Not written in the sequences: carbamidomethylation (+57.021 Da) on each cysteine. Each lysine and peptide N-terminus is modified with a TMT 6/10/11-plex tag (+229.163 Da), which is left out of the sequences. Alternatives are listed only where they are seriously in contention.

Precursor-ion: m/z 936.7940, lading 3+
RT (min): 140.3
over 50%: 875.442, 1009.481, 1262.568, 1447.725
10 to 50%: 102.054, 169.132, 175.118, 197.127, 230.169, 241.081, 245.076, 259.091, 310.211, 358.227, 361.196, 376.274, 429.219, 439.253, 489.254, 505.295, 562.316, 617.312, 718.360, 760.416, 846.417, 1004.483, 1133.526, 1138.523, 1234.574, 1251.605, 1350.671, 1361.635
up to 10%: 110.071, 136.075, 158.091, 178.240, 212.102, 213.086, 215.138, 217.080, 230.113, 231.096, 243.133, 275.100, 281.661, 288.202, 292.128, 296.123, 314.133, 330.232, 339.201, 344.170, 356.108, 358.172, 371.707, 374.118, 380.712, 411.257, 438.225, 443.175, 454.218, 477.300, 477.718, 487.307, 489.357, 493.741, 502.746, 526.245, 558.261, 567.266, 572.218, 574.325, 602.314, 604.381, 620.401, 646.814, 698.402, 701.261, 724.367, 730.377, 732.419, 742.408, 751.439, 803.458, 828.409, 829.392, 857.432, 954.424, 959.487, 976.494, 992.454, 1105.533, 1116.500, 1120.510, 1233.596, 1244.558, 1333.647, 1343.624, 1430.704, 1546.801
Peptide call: QFGPTDEEEVPVLEYQTQQWR
Reliability: confident
Mods: only the fixed ones | Calculated monoisotopic mass: 2807.3605 Da | Explained intensity: 89% | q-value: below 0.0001 | Species: Felis catus | Stretches of unproven order: P4-T5
Fragment ions: 1447.725 y11, 1262.568 b9, 875.442 b6, 1009.481 y7, 562.316 b3, 1004.483 b7, 1138.523 y8, 1133.526 b8, 1251.605 y9, 169.132 internal VP-CO, 197.127 internal VP, 760.416 b5, 1361.635 b10, 505.295 b2, 358.227 b1, 718.360 y5, 1234.574 y9-NH3, 846.417 y6, 175.118 y1, 259.091 internal EE, 230.169 intact tag, 439.253 internal PVLE, 102.054 imm E, 361.196 y2, 310.211 internal PVL, 241.081 internal EE-H2O, 245.076 internal DE, 617.312 y4, 489.254 y3, 1350.671 y10, 1333.647 y10-NH3, 136.075 imm Y, 1105.533 a8, 243.133 internal LE, 344.170 y2-NH3, 374.118 internal DEE, 732.419 a5, 1430.704 y11-NH3, 330.232 a1, 724.367 y11 2+, 1120.510 y8-H2O, 976.494 a7, 292.128 internal YQ, 1244.558 b9-H2O, 443.175 internal PTDE, 730.377 internal PVLEYQ, 314.133 internal PTD, 572.218 internal PTDEE, 602.314 internal PVLEY, 477.300 a2, 231.096 internal EE-CO, 1343.624 b10-H2O, 1233.596 y9-H2O, 992.454 y7-NH3, 829.392 y6-NH3, 212.102 internal QT-H2O, 217.080 internal TD, 296.123 internal PTD-H2O, 742.408 b5-H2O, 828.409 y6-H2O, 356.108 internal DEE-H2O, 857.432 b6-H2O, 215.138 internal LE-CO, 1116.500 b8-NH3, 230.113 internal QT, 701.261 internal PTDEEE, 158.091 y1-NH3, 1546.801 y12, 358.172 internal QTQ

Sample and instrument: The sample was obtained from Felis catus. Sample conditions: material: kidney cortex. For digestion, trypsin was used. The instrument was Orbitrap Fusion Lumos.